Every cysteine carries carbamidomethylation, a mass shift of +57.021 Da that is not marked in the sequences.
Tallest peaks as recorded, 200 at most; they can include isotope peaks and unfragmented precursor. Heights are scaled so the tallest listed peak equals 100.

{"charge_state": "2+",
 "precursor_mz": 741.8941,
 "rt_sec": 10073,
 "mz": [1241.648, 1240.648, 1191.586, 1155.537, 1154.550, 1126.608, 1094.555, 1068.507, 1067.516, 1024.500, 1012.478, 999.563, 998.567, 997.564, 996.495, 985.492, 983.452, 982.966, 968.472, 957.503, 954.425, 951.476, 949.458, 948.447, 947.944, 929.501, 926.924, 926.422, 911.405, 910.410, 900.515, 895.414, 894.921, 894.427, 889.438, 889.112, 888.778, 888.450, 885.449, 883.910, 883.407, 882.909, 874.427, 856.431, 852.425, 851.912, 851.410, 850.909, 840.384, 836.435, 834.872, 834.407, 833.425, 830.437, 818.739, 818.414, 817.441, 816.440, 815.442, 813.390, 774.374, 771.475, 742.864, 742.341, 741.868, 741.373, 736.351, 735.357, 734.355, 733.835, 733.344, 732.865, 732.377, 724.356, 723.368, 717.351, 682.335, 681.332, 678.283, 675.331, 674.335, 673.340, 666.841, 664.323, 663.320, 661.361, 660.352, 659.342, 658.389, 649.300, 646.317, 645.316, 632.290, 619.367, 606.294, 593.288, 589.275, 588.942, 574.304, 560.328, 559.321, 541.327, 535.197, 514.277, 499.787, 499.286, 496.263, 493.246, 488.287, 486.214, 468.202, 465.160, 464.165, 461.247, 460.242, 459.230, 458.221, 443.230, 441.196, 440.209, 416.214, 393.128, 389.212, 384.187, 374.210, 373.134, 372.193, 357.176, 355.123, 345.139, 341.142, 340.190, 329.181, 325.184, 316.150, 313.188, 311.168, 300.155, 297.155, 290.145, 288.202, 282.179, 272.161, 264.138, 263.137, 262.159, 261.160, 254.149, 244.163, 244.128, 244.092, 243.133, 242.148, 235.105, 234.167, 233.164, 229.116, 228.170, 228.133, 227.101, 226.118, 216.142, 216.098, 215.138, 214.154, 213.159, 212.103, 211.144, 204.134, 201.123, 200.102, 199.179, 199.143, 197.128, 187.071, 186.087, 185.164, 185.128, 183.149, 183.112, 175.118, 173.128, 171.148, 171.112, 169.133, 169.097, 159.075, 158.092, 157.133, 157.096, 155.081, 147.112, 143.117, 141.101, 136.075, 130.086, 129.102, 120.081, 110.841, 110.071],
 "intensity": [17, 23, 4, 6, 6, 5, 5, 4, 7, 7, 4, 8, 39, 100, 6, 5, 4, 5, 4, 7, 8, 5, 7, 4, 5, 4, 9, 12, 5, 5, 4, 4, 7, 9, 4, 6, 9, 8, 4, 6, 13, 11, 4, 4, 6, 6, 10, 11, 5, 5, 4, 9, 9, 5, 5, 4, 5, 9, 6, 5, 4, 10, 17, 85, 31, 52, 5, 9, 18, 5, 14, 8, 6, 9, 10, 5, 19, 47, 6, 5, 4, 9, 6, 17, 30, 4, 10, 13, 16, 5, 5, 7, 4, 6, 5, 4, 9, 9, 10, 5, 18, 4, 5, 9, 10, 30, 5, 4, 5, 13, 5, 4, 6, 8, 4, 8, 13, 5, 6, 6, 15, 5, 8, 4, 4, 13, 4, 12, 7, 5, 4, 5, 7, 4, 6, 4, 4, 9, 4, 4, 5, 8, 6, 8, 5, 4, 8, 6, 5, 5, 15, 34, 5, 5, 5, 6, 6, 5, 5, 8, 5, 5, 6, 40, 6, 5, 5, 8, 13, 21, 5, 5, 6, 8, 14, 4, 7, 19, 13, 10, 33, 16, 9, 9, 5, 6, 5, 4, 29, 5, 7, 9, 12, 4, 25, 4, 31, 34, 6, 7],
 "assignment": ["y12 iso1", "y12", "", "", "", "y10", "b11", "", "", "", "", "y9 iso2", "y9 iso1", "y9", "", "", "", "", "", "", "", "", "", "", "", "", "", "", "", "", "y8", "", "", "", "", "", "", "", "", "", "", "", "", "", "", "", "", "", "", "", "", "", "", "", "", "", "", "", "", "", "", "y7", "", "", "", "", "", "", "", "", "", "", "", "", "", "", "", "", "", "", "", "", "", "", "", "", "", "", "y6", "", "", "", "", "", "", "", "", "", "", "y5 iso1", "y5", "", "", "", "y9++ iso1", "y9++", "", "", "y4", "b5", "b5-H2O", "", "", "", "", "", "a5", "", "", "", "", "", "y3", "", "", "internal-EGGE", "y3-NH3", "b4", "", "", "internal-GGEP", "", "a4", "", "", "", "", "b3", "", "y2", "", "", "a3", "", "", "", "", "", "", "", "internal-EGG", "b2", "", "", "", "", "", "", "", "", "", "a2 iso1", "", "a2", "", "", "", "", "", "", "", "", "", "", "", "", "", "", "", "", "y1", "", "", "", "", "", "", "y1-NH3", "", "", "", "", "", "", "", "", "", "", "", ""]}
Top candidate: LEGGEPEIVAVVDR
Conf.: almost certain, 99%
PTMs: none | Molecular formula: C64H107N17O23 | Precursor mass error: +0.7 ppm | Matched intensity: 27% | Bond coverage: 12 of 13 | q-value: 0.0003

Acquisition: The digestion used trypsin. The instrument in this experiment was Q Exactive; ions were fragmented by HCD.